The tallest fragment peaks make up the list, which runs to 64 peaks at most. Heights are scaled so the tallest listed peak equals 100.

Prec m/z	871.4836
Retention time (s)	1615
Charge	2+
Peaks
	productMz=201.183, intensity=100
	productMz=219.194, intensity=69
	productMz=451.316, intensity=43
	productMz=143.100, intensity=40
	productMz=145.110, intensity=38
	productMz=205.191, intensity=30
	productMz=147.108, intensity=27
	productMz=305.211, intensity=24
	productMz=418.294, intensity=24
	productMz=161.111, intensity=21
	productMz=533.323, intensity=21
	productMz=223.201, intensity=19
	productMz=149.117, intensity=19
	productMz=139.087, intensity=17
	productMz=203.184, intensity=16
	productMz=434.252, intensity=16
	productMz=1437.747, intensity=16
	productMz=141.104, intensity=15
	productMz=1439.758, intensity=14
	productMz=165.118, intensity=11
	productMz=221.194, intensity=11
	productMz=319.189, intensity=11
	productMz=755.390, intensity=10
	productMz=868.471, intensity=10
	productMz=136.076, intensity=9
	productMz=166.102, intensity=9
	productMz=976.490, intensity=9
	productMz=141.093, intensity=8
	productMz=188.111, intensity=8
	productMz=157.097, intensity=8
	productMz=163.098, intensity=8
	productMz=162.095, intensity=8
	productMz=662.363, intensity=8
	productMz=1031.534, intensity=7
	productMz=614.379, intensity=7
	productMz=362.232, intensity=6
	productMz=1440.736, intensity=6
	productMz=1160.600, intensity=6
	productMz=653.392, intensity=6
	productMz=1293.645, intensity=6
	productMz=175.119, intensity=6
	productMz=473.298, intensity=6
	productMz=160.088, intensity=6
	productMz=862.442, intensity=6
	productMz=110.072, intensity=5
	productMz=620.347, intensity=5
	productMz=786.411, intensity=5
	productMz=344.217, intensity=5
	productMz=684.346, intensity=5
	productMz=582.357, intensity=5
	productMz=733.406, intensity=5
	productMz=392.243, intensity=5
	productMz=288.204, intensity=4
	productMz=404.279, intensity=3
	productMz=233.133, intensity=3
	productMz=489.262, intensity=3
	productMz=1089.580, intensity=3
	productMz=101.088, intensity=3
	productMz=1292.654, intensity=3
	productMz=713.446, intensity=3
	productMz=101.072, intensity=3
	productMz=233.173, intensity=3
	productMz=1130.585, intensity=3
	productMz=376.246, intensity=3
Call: [iTRAQ8plex]-LDEAENLAMK[iTRAQ8plex] (high)
Modified residues: an iTRAQ 8-plex tag on the N-terminus and an iTRAQ 8-plex tag on K10
Elemental formula: C61[13C]14H128N18[15N]2O24S
Theoretical neutral mass: 1740.9541 Da
Intensity explained: 19%
Bond coverage: 9 of 9
Residues the ladder does not order: none
Marked peaks: intact tag at 305.211, b1 at 418.294, y1 at 451.316, b2 at 533.323, y2 at 582.357, y3 at 653.392, b3 at 662.363, b4 at 733.406, b5 at 862.442, b6 at 976.490, b7 at 1089.580, b8 at 1160.600

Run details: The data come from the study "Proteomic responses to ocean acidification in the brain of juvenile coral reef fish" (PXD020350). The sample was taken from Acanthochromis polyacanthus. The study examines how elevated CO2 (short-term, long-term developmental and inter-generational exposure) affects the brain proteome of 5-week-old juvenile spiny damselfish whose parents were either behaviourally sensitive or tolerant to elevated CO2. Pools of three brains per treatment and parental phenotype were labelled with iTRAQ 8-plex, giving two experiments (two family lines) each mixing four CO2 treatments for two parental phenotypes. Sample details: material: whole brain; time: juvenile, 5 weeks old; extract: protein, tryptic peptides, SCX fractionated; mixed channels: control and elevated CO2 (short-term, long-term, inter-generational) for sensitive and tolerant parental phenotypes. Proteolysis: trypsin. The instrument was Q Exactive HF.